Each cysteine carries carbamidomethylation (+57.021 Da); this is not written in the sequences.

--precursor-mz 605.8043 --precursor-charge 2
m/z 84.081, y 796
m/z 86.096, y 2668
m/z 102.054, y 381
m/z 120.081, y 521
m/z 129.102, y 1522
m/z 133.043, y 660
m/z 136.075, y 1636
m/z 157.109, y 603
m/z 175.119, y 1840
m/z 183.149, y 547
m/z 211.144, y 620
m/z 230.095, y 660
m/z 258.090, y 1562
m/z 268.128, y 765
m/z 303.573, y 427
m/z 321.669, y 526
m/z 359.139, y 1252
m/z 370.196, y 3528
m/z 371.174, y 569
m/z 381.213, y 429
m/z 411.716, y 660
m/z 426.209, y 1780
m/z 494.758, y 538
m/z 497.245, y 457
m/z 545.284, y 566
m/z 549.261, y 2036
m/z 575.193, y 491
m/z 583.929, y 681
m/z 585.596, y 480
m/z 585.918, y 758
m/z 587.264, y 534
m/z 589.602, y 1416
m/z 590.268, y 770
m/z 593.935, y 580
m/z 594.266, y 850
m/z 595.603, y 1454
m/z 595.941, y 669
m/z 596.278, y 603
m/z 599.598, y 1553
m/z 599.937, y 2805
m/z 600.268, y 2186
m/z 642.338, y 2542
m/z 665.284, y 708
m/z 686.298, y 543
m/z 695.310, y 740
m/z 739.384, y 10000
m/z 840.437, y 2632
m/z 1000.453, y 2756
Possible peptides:
1) LPCTPPGAGQGR - near certain
Mods: only the fixed ones; Formula: C50H83N17O16S; Monoisotopic mass: 1209.5924 Da; Matched intensity: 57%; Bond coverage: 7 of 11; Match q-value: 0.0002; From protein: Matrix-remodeling-associated protein 5 (MXRA5, Q9NR99); Organism: Homo sapiens; Stretches of unproven order: G7-G11
Peak annotations:
m/z 84.081, y 796, id ?
m/z 86.096, y 2668, id imm. L/I
m/z 102.054, y 381, id ?
m/z 120.081, y 521, id ?
m/z 129.102, y 1522, id ?
m/z 133.043, y 660, id imm. C(cam)
m/z 136.075, y 1636, id ?
m/z 157.109, y 603, id y1-H2O+
m/z 175.119, y 1840, id y1+
m/z 183.149, y 547, id a2+
m/z 211.144, y 620, id b2+
m/z 230.095, y 660, id PC-CO internal
m/z 258.090, y 1562, id PC internal
m/z 268.128, y 765, id ?
m/z 303.573, y 427, id ?
m/z 321.669, y 526, id y7++
m/z 359.139, y 1252, id PCT internal
m/z 370.196, y 3528, id y8++
m/z 371.174, y 569, id b3+
m/z 381.213, y 429, id ?
m/z 411.716, y 660, id y9-H2O++
m/z 426.209, y 1780, id ?
m/z 494.758, y 538, id ?
m/z 497.245, y 457, id ?
m/z 545.284, y 566, id y6+
m/z 549.261, y 2036, id y11++
m/z 575.193, y 491, id ?
m/z 583.929, y 681, id ?
m/z 585.596, y 480, id ?
m/z 585.918, y 758, id ?
m/z 587.264, y 534, id ?
m/z 589.602, y 1416, id ?
m/z 590.268, y 770, id ?
m/z 593.935, y 580, id ?
m/z 594.266, y 850, id ?
m/z 595.603, y 1454, id ?
m/z 595.941, y 669, id ?
m/z 596.278, y 603, id ?
m/z 599.598, y 1553, id ?
m/z 599.937, y 2805, id ?
m/z 600.268, y 2186, id ?
m/z 642.338, y 2542, id y7+
m/z 665.284, y 708, id ?
m/z 686.298, y 543, id ?
m/z 695.310, y 740, id ?
m/z 739.384, y 10000, id y8+
m/z 840.437, y 2632, id y9+
m/z 1000.453, y 2756, id y10+

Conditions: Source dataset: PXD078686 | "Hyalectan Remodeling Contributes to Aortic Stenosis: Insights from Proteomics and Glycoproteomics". Sample: Homo sapiens. Sample conditions: material: aortic valve leaflet; extract: 4 M guanidine hydrochloride extract (core matrisome), deglycosylated. Cleaved with trypsin. Instrument: Q Exactive HF; fragmentation: HCD.